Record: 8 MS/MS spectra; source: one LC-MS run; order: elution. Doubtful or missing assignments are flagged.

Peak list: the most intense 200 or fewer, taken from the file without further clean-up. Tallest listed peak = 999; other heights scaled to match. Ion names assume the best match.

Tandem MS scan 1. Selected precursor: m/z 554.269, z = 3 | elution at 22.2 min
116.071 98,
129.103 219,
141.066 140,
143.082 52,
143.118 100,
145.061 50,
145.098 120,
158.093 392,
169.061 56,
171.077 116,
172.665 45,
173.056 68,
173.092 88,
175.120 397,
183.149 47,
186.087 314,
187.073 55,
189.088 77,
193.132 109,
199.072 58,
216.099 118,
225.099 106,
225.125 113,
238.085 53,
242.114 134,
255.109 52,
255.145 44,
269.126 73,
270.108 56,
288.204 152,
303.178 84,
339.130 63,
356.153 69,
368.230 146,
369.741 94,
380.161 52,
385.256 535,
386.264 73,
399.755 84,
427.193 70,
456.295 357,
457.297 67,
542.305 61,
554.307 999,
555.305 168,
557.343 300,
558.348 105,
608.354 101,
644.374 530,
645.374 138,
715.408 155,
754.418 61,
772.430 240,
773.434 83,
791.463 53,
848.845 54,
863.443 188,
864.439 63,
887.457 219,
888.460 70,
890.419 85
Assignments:
- 175.120: y1 +R
- 288.204: y2 +L
- 385.256: y3 +P
- 193.132: y3²⁺
- 456.295: y4 +A
- 557.343: y5 +T
- 644.374: y6 +S
- 715.408: y7 +A
- 772.430: y8 +G
- 887.457: y9 +N(+0.98)
- 186.087: b2 +NA
- 368.230: y3-NH3
- 754.418: y8-H2O
- 169.061: b2-NH3
- 255.109: b3-H2O
- 356.153: b4-H2O
- 427.193: b5-H2O
- 158.093: a2
- 145.061: int. N(+0.98)G-CO
- 145.098: int. TA-CO
- 171.077: int. ST-H2O
- 173.056: int. N(+0.98)G
- 173.092: int. TA
- 189.088: int. ST
- 216.099: int. NT
- 386.264: y3 isotope
- 457.297: y4 isotope
- 558.348: y5 isotope
- 645.374: y6 isotope
- 773.434: y8 isotope
- 888.460: y9 isotope
Best match: NASTANTNN(+0.98)GASTAPLR (prob. 0.90)

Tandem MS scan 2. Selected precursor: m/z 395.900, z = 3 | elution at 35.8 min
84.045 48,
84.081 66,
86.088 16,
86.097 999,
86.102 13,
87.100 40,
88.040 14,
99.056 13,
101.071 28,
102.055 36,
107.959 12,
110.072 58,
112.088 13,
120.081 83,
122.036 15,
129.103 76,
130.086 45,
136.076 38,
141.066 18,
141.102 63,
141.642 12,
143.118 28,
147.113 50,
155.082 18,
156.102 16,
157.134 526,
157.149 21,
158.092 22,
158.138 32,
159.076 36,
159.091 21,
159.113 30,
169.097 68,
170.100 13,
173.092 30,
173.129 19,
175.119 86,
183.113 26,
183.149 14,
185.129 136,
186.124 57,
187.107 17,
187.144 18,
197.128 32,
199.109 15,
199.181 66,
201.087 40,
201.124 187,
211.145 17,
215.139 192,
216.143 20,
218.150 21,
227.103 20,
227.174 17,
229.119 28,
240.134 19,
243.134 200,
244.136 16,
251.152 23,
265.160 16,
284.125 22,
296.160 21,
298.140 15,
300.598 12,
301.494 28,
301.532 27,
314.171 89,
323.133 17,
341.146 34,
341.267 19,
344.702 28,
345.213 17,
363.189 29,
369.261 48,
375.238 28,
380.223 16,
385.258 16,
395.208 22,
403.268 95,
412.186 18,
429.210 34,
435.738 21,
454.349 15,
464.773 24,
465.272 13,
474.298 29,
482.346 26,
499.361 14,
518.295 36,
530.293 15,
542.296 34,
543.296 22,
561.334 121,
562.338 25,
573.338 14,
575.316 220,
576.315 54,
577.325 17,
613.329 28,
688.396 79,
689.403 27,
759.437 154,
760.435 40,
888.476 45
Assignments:
- 147.113: y1 +K
- 218.150: y2 +A
- 403.268: y3 +K(+57.02)
- 518.295: y4 +D
- 575.316: y5 +G
- 688.396: y6 +L
- 344.702: y6²⁺
- 759.437: y7 +A
- 380.223: y7²⁺
- 888.476: y8 +E
- 185.129: b2 +AL
- 129.103: y1-H2O
- 130.086: y1-NH3
- 201.124: y2-NH3
- 385.258: y3-H2O
- 435.738: y8-H2O²⁺
- 157.134: a2
- 173.092: int. EA-CO
- 199.181: int. LL-CO
- 201.087: int. EA
- 215.139: int. LE-CO
- 227.174: int. LL
- 243.134: int. LE
- 296.160: int. LEA-H2O
- 314.171: int. LEA
- 429.210: int. GDK(+57.02)A
- 84.045: Imm-E-H2O
- 84.081: Imm-K-NH3
- 86.097: Imm-L/I
- 88.040: Imm-D
- 102.055: Imm-E
- 87.100: Imm-L/I isotope
- 158.138: a2 isotope
- 216.143: int. LE-CO isotope
- 244.136: int. LE isotope
- 576.315: y5 isotope
- 689.403: y6 isotope
- 760.435: y7 isotope
Best match: ALLEALGDK(+57.02)AK (prob. 0.75); alternatively anything else (prob. 0.25)

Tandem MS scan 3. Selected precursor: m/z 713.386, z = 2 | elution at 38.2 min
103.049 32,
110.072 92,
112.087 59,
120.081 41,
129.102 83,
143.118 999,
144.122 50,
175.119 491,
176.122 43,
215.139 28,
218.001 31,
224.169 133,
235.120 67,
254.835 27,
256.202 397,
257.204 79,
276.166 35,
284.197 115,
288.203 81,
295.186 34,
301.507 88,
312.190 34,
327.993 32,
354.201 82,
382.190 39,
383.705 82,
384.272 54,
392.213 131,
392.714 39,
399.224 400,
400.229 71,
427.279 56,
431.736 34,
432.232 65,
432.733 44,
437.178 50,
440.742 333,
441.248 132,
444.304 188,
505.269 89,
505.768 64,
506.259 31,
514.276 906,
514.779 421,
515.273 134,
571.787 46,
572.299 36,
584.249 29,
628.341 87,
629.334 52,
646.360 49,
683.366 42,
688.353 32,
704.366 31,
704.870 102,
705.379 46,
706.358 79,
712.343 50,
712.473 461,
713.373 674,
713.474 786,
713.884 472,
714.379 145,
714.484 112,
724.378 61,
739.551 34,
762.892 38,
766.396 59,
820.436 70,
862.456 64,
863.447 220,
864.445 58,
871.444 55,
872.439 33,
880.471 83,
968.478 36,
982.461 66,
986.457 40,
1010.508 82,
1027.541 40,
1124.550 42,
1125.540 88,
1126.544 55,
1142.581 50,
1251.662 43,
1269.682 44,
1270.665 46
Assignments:
- 175.119: y1 +R
- 444.304: y3 +LR
- 646.360: y5 +SD
- 392.213: y6²⁺ +H
- 880.471: y7 +P
- 440.742: y7²⁺
- 1027.541: y8 +F
- 514.276: y8²⁺
- 1142.581: y9 +D
- 571.787: y9²⁺
- 628.341: y10²⁺ +L
- 284.197: b2 +(+57.02)-IL
- 399.224: b3 +D
- 982.461: b8
- 1251.662: b10 +LR
- 427.279: y3-NH3
- 629.334: y5-NH3
- 766.396: y6-NH3
- 383.705: y6-NH3²⁺
- 862.456: y7-H2O
- 863.447: y7-NH3
- 431.736: y7-H2O²⁺
- 432.232: y7-NH3²⁺
- 1010.508: y8-NH3
- 505.269: y8-H2O²⁺
- 1124.550: y9-H2O
- 1125.540: y9-NH3
- 143.118: a1
- 256.202: a2
- 704.366: precursor-H2O²⁺
- 704.870: precursor-NH3²⁺
- 235.120: int. PH
- 382.190: int. FPH
- 437.178: int. PHSD
- 110.072: Imm-H
- 112.087: Imm-R-NH3
- 120.081: Imm-F
- 144.122: a1 isotope
- 176.122: y1 isotope
- 257.204: a2 isotope
- 392.714: y6²⁺ isotope
- 400.229: b3 isotope
- 432.733: y7-NH3²⁺ isotope
- 441.248: y7²⁺ isotope
- 505.768: y8-H2O²⁺ isotope
- 514.779: y8²⁺ isotope
- 864.445: y7-NH3 isotope
- 1126.544: y9-NH3 isotope
Best match: (+57.02)-ILDFPHSDLRR (prob. 0.75); alternatively anything else (prob. 0.25)

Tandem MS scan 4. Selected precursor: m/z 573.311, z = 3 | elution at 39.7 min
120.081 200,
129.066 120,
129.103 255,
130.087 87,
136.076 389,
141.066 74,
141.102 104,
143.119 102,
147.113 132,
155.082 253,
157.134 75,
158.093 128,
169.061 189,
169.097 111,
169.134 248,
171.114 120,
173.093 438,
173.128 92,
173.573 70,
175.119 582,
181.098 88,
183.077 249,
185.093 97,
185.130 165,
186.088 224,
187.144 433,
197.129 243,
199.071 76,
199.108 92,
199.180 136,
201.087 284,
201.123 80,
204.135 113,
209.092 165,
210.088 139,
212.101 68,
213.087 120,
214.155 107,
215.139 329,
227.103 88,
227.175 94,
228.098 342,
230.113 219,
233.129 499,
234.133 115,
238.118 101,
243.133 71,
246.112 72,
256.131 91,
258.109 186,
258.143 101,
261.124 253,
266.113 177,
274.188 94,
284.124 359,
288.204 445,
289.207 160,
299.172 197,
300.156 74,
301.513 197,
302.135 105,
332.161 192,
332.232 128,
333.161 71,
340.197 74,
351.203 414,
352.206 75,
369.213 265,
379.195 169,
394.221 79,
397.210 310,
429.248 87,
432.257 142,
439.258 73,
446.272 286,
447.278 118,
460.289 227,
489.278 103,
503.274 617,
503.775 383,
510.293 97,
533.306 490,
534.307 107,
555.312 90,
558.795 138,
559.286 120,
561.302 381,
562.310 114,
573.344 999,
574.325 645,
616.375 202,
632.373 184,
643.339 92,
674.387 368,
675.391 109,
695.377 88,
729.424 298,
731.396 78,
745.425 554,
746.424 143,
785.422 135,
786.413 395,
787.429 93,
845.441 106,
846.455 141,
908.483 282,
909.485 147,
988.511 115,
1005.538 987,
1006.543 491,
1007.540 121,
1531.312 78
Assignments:
- 147.113: y1 +K
- 332.232: y2 +K(+57.02)
- 446.272: y3 +N
- 561.302: y4 +D
- 674.387: y5 +L
- 745.425: y6 +A
- 908.483: y7 +Y
- 1005.538: y8 +P
- 503.274: y8²⁺
- 201.087: b2 +EA
- 302.135: b3 +T
- 786.413: b14²⁺
- 129.103: y1-H2O
- 130.087: y1-NH3
- 429.248: y3-NH3
- 988.511: y8-NH3
- 558.795: y9-NH3²⁺
- 643.339: y11-H2O²⁺
- 183.077: b2-H2O
- 284.124: b3-H2O
- 397.210: b4-H2O
- 510.293: b5-H2O
- 695.377: b7-H2O
- 173.093: a2
- 299.172: int. LGQ
- 300.156: int. ALD
- 332.161: int. PYA
- 136.076: Imm-Y
- 333.161: int. PYA isotope
- 447.278: y3 isotope
- 503.775: y8²⁺ isotope
- 562.310: y4 isotope
- 675.391: y5 isotope
- 746.424: y6 isotope
- 909.485: y7 isotope
- 1006.543: y8 isotope
- 1007.540: y8 2nd isotope
Best match: EATLLGQPYALDNK(+57.02)K (prob. 0.75); alternatively anything else (prob. 0.25)

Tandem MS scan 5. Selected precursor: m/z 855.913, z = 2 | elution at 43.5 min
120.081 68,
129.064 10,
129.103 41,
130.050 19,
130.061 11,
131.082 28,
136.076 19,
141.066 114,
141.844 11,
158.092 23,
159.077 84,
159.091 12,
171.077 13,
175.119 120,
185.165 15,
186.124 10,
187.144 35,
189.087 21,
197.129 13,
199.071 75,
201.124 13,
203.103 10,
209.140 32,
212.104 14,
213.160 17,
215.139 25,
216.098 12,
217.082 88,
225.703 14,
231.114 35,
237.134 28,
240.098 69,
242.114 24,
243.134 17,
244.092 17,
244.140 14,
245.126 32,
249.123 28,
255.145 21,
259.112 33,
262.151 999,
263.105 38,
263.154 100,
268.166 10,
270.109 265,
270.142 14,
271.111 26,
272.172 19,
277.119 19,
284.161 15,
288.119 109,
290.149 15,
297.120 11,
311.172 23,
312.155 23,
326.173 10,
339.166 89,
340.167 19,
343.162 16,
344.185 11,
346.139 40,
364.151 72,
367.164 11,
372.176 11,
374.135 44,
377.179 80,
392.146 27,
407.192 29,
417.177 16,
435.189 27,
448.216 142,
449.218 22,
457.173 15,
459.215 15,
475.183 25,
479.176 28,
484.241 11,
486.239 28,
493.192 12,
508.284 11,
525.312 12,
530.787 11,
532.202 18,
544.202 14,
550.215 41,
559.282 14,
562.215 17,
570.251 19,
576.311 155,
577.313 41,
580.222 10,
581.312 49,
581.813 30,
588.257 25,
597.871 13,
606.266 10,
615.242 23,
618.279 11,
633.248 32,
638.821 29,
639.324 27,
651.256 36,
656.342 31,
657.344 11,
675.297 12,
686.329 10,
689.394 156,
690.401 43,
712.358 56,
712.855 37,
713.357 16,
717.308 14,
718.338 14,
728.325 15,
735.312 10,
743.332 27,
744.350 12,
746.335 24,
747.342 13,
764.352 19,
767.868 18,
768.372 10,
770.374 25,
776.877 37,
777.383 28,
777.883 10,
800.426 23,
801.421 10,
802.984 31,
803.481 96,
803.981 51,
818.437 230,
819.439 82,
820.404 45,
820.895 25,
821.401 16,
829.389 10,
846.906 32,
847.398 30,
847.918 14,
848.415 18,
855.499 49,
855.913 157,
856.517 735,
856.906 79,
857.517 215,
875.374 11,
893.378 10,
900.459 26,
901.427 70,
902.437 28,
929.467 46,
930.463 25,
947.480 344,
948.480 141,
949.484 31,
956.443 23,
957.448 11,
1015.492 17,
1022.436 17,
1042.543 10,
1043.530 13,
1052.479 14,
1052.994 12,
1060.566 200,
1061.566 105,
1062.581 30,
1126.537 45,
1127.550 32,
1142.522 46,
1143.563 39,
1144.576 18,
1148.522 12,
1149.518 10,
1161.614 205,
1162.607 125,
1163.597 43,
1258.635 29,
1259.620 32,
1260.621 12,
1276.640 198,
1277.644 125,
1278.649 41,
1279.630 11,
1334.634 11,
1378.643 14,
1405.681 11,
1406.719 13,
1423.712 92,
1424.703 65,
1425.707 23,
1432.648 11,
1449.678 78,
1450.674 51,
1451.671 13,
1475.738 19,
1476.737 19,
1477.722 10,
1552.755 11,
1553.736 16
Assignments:
- 175.119: y1 +R
- 262.151: y2 +S
- 377.179: y3 +D
- 448.216: y4 +A
- 576.311: y5 +K
- 689.394: y6 +L
- 818.437: y7 +E
- 947.480: y8 +E
- 1060.566: y9 +L
- 530.787: y9²⁺
- 1161.614: y10 +T
- 581.312: y10²⁺
- 1276.640: y11 +D
- 638.821: y11²⁺
- 1423.712: y12 +F
- 712.358: y12²⁺
- 1552.755: y13 +E
- 776.877: y13²⁺
- 159.077: b2 +AS
- 288.119: b3 +E
- 435.189: b4 +F
- 550.215: b5 +D
- 764.352: b7 +TL
- 1022.436: b9 +EE
- 1449.678: b13
- 158.092: y1-NH3
- 244.140: y2-H2O
- 245.126: y2-NH3
- 559.282: y5-NH3
- 800.426: y7-H2O
- 929.467: y8-H2O
- 1043.530: y9-NH3
- 1258.635: y11-H2O
- 1259.620: y11-NH3
- 767.868: y13-H2O²⁺
- 141.066: b2-H2O
- 270.109: b3-H2O
- 417.177: b4-H2O
- 532.202: b5-H2O
- 633.248: b6-H2O
- 746.335: b7-H2O
- 875.374: b8-H2O
- 1432.648: b13-NH3
- 131.082: a2
- 407.192: a4
- 846.906: precursor-H2O²⁺
- 855.913: precursor²⁺
- 187.144: int. TL-CO
- 189.087: int. SE-CO
- 197.129: int. TL-H2O
- 199.071: int. SE-H2O
- 215.139: int. TL
- 217.082: int. SE
- 243.134: int. LE
- 249.123: int. EF-CO
- 263.105: int. FD
- 277.119: int. EF
- 326.173: int. TLE-H2O
- 344.185: int. TLE
- 346.139: int. SEF-H2O
- 364.151: int. SEF
- 372.176: int. LEE
- 374.135: int. EFD-H2O
- 392.146: int. EFD
- 479.176: int. SEFD
- 493.192: int. EFDT
- 120.081: Imm-F
- 263.154: y2 isotope
- 271.111: b3-H2O isotope
- 449.218: y4 isotope
- 577.313: y5 isotope
- 581.813: y10²⁺ isotope
- 639.324: y11²⁺ isotope
- 690.401: y6 isotope
- 712.855: y12²⁺ isotope
- 713.357: y12²⁺ 2nd isotope
- 747.342: b7-H2O isotope
- 768.372: y13-H2O²⁺ isotope
- 777.383: y13²⁺ isotope
- 777.883: y13²⁺ 2nd isotope
- 819.439: y7 isotope
- 930.463: y8-H2O isotope
- 948.480: y8 isotope
- 949.484: y8 2nd isotope
- 1061.566: y9 isotope
- 1162.607: y10 isotope
- 1260.621: y11-NH3 isotope
- 1277.644: y11 isotope
- 1278.649: y11 2nd isotope
- 1424.703: y12 isotope
- 1425.707: y12 2nd isotope
- 1450.674: b13 isotope
- 1451.671: b13 2nd isotope
Best match: ASEFDTLEELKADSR (prob. 0.99)

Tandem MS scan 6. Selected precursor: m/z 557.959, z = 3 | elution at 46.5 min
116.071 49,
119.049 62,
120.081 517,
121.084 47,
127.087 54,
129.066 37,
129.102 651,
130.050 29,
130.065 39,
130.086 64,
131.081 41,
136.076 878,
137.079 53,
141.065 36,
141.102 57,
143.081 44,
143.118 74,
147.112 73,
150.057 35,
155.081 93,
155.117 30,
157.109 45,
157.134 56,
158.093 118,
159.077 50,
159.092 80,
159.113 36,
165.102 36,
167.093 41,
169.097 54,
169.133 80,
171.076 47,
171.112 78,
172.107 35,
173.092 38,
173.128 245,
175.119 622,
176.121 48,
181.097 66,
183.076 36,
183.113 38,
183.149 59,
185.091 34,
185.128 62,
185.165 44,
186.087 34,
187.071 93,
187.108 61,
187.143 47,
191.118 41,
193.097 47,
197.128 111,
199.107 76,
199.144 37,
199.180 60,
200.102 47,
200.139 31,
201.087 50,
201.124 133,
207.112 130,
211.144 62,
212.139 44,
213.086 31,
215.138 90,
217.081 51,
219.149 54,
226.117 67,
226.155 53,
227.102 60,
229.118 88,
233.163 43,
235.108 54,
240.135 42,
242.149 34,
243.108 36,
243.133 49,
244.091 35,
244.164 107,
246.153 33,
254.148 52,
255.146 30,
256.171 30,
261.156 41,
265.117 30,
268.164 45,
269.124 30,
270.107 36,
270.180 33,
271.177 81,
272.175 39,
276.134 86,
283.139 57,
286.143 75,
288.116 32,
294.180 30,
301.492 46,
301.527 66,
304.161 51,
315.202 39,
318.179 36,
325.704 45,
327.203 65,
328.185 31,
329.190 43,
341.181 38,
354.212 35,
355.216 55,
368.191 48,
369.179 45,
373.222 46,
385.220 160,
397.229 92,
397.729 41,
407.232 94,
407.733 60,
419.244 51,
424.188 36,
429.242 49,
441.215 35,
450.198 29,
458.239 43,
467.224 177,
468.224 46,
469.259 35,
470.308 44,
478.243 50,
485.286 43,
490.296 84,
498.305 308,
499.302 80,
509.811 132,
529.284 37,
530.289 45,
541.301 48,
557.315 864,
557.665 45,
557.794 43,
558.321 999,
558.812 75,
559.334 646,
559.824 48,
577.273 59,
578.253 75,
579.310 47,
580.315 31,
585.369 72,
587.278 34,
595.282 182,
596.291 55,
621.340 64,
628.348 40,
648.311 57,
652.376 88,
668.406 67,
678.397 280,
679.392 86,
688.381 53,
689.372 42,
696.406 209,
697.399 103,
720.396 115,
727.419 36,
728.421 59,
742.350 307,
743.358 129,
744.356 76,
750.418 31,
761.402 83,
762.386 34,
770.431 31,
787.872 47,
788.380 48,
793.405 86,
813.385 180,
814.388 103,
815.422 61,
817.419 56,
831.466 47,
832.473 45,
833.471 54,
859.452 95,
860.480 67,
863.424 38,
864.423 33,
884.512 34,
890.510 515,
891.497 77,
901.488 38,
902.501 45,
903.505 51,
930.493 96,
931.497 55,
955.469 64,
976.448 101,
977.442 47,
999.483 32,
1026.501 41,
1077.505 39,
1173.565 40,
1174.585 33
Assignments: nothing assigned
Best match: no confident match

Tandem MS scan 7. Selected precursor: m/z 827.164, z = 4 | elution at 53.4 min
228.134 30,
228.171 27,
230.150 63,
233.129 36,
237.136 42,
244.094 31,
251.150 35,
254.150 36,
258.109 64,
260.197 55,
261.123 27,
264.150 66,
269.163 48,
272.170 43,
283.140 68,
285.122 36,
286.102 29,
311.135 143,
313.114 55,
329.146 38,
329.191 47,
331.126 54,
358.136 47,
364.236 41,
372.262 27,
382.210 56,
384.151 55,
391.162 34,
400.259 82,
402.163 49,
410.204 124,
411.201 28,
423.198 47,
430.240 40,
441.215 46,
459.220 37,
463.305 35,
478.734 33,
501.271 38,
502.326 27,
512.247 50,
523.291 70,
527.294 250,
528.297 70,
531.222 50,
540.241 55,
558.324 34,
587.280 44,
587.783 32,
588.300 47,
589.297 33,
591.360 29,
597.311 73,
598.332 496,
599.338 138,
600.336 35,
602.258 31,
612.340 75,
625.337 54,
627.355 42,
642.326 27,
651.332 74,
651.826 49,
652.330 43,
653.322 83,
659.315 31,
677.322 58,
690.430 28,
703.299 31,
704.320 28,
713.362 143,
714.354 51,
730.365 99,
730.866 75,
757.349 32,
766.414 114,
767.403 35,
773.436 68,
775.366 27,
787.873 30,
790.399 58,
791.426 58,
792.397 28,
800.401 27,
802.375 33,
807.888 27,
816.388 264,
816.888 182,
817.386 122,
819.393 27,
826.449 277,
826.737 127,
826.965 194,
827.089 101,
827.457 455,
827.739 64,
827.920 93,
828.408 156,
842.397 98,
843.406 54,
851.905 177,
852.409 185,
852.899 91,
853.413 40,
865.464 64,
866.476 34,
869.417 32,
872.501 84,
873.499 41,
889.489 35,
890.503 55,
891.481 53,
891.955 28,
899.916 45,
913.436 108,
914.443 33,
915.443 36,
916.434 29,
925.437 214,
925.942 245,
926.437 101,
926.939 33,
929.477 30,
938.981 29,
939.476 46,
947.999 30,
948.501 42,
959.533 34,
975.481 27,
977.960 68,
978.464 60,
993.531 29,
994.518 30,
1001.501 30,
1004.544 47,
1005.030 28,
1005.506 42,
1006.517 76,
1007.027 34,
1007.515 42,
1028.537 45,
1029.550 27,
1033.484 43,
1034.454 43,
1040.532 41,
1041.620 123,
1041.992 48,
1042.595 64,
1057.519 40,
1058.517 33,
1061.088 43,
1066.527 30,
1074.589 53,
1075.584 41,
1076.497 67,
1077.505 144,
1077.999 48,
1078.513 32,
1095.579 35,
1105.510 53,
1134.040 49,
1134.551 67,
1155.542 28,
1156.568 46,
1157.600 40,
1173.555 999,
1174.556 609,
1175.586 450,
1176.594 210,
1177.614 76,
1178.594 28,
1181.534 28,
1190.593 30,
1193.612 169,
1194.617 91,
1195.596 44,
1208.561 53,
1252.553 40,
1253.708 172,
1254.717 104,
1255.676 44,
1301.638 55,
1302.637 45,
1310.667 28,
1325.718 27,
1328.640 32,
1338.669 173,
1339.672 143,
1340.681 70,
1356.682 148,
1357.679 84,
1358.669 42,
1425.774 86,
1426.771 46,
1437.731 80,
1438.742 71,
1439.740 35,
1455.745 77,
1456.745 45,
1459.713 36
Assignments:
- 272.170: y2 +PR
- 329.191: y3 +G
- 430.240: y4 +T
- 527.294: y5 +P
- 264.150: y5²⁺
- 598.332: y6 +A
- 713.362: y7 +D
- 842.397: y8 +E
- 913.436: y9 +A
- 1076.497: y10 +Y
- 1173.555: y11 +P
- 587.280: y11²⁺
- 1301.638: y12 +K
- 651.332: y12²⁺
- 1459.713: y14 +GT
- 730.365: y14²⁺
- 787.873: y15²⁺ +D
- 816.388: y16²⁺ +G
- 851.905: y17²⁺ +A
- 925.437: y18²⁺ +F
- 258.109: b3 +EAG
- 329.146: b4 +A
- 890.503: b9
- 1193.612: b12 +STD
- 597.311: b12²⁺
- 1356.682: b13 +Y
- 1455.745: b14 +V
- 1066.527: b21²⁺
- 1155.542: y11-H2O
- 642.326: y12-H2O²⁺
- 916.434: y18-H2O²⁺
- 1105.510: y21-NH3²⁺
- 311.135: b4-H2O
- 410.204: b5-H2O
- 523.291: b6-H2O
- 773.436: b8-H2O
- 872.501: b9-H2O
- 959.533: b10-H2O
- 588.300: b12-H2O²⁺
- 1338.669: b13-H2O
- 1437.731: b14-H2O
- 1057.519: b21-H2O²⁺
- 228.134: int. GAV
- 230.150: int. TK
- 233.129: int. PY-CO
- 237.136: int. HV
- 244.094: int. AGD
- 251.150: int. LH
- 261.123: int. PY
- 331.126: int. GDGT
- 364.236: int. LLH
- 391.162: int. FAGD
- 463.305: int. VLLH
- 528.297: y5 isotope
- 587.783: y11²⁺ isotope
- 599.338: y6 isotope
- 600.336: y6 2nd isotope
- 730.866: y14²⁺ isotope
- 816.888: y16²⁺ isotope
- 817.386: y16²⁺ 2nd isotope
- 843.406: y8 isotope
- 852.409: y17²⁺ isotope
- 873.499: b9-H2O isotope
- 914.443: y9 isotope
- 915.443: y9 2nd isotope
- 925.942: y18²⁺ isotope
- 926.437: y18²⁺ 2nd isotope
- 926.939: y18²⁺ 3rd isotope
- 1077.505: y10 isotope
- 1078.513: y10 2nd isotope
- 1174.556: y11 isotope
- 1194.617: b12 isotope
- 1302.637: y12 isotope
- 1339.672: b13-H2O isotope
- 1340.681: b13-H2O 2nd isotope
- 1357.679: b13 isotope
- 1438.742: b14-H2O isotope
- 1439.740: b14-H2O 2nd isotope
- 1456.745: b14 isotope
Best match: EAGAVLLHVSTDYVFAGDGTKPYAEDAPTGPR via the M+1 peak (prob. 0.99)

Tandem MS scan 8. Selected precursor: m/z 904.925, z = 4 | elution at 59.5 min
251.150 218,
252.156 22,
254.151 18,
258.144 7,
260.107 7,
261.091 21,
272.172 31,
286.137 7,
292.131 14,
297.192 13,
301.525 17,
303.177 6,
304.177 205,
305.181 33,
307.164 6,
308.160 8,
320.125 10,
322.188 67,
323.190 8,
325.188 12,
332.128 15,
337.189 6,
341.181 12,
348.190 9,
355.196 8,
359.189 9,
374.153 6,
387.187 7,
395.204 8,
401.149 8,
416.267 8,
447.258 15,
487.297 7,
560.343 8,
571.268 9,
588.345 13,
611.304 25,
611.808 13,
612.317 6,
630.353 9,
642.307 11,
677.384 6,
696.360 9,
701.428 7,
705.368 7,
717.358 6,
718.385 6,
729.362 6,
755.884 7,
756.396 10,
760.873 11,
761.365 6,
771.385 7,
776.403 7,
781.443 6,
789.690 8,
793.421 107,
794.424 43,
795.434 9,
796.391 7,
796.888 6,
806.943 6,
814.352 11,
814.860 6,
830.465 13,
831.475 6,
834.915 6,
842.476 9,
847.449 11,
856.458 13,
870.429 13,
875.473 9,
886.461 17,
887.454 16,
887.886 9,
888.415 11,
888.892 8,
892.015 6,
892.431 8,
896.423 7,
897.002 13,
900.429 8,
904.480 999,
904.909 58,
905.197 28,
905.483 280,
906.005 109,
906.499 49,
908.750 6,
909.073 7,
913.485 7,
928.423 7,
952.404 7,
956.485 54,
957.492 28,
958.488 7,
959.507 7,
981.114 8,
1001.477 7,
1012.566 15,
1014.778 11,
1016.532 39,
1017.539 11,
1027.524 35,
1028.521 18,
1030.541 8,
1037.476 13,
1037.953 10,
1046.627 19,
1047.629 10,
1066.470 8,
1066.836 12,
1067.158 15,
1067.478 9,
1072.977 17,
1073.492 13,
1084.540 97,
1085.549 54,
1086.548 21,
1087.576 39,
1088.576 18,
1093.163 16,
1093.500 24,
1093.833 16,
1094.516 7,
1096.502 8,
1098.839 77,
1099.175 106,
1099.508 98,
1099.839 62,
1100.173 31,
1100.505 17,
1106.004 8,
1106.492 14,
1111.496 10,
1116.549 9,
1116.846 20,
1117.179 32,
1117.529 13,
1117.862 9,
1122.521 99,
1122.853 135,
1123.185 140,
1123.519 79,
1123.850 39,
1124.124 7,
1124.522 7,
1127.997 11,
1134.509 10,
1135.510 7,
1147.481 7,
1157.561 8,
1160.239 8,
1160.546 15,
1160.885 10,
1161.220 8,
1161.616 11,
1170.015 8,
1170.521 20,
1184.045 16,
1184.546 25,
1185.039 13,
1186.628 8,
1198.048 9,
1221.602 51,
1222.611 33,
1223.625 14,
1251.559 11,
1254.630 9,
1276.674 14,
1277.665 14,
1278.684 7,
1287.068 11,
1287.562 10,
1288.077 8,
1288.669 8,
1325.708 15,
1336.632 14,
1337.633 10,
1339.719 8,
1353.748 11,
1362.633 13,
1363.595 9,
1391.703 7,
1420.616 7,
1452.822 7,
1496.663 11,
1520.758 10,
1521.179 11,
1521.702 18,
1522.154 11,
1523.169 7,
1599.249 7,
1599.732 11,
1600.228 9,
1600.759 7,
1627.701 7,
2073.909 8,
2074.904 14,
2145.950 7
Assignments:
- 395.204: y3 +GYR
- 696.360: y6 +STL
- 793.421: y7 +P
- 956.485: y8 +Y
- 1027.524: y9 +A
- 1084.540: y10 +G
- 1221.602: y11 +H
- 611.304: y11²⁺
- 1336.632: y12 +D
- 1496.663: y13 +C(+57.02)
- 1627.701: y14 +M
- 814.352: y14²⁺
- 887.886: y15²⁺ +F
- 952.404: y16²⁺ +E
- 1106.004: y19²⁺ +VAH
- 1184.045: y20²⁺ +R
- 789.690: y20³⁺
- 1362.633: y23²⁺ +ELD
- 908.750: y23³⁺
- 1521.179: y26²⁺ +TTD
- 1098.839: y29³⁺ +PGV
- 1122.521: y30³⁺ +A
- 251.150: b2 +HI
- 322.188: b3 +A
- 1198.048: b21²⁺
- 776.403: y7-NH3
- 304.177: b3-H2O
- 900.429: precursor-NH3⁴⁺
- 254.151: int. PGV
- 258.144: int. GVT
- 292.131: int. GAY
- 325.188: int. APGV
- 355.196: int. PGVT
- 252.156: b2 isotope
- 305.181: b3-H2O isotope
- 323.190: b3 isotope
- 611.808: y11²⁺ isotope
- 794.424: y7 isotope
- 795.434: y7 2nd isotope
- 814.860: y14²⁺ isotope
- 957.492: y8 isotope
- 958.488: y8 2nd isotope
- 1028.521: y9 isotope
- 1085.549: y10 isotope
- 1086.548: y10 2nd isotope
- 1099.175: y29³⁺ isotope
- 1099.508: y29³⁺ 2nd isotope
- 1099.839: y29³⁺ 3rd isotope
- 1122.853: y30³⁺ isotope
- 1123.185: y30³⁺ 2nd isotope
- 1123.519: y30³⁺ 3rd isotope
- 1184.546: y20²⁺ isotope
- 1185.039: y20²⁺ 2nd isotope
- 1222.611: y11 isotope
- 1223.625: y11 2nd isotope
- 1337.633: y12 isotope
Best match: HIAPGVTTDELDRVAHEFMC(+57.02)DHGAYPSTLGYR via the M+1 peak (prob. 0.99)

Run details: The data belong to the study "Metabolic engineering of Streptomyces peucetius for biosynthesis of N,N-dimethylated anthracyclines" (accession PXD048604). The sample was sourced from Streptomyces peucetius subsp. caesius. Digestion was done with trypsin. Acquisition details: instrument Q Exactive HF, fragmentation HCD.